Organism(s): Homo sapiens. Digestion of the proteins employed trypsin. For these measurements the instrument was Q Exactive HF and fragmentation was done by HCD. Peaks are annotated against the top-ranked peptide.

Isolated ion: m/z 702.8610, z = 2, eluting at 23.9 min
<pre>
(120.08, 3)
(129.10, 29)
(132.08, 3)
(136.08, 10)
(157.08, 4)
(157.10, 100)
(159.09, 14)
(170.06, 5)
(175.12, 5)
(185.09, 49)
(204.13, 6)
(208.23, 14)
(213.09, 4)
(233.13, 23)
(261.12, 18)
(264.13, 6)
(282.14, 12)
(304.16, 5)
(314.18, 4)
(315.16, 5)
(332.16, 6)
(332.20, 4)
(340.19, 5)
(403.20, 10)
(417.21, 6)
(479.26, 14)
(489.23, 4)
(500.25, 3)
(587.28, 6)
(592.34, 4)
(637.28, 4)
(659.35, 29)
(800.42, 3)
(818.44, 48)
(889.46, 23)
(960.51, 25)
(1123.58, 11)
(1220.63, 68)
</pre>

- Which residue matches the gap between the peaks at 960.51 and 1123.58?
  The gap equals 163.07 and corresponds to tyrosine (Y), which has a residue mass of 163.06.

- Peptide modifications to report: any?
  No, none.

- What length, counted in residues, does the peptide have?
  Its length is 13 residues.

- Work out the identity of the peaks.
  204.13 (y2 +GK) | 332.20 (y3 +Q) | 479.26 (y4 +F) | 592.34 (y5 +L) | 818.44 (y7 +PE) | 889.46 (y8 +A) | 960.51 (y9 +A) | 1123.58 (y10 +Y) | 1220.63 (y11 +P) | 659.35 (y12^2 +P) | 185.09 (b2 +SP) | 282.14 (b3 +P) | 587.28 (b6 +YAA) | 129.10 (y1-18) | 314.18 (y3-18) | 315.16 (y3-17) | 264.13 (b3-18) | 157.10 (a2) | 233.13 (int. PY-28) | 261.12 (int. PY) | 332.16 (int. PYA) | 403.20 (int. PYAA) | 500.25 (int. PPYAA) | 120.08 (imm. F) | 136.08 (imm. Y)

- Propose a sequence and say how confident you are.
  SPPYAAPELFQGK (secure)

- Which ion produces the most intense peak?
  The annotation at m/z 157.10 is a2, which stands for the first 2 residues (SP), charge 1+, minus CO.

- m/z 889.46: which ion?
  It is y8 at m/z 889.46: the last 8 residues (APELFQGK), charge 1+.

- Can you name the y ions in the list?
  y2, y3, y4, y5, y7, y8, y9, y10, y11 and y12.

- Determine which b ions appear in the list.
  b2, b3 and b6.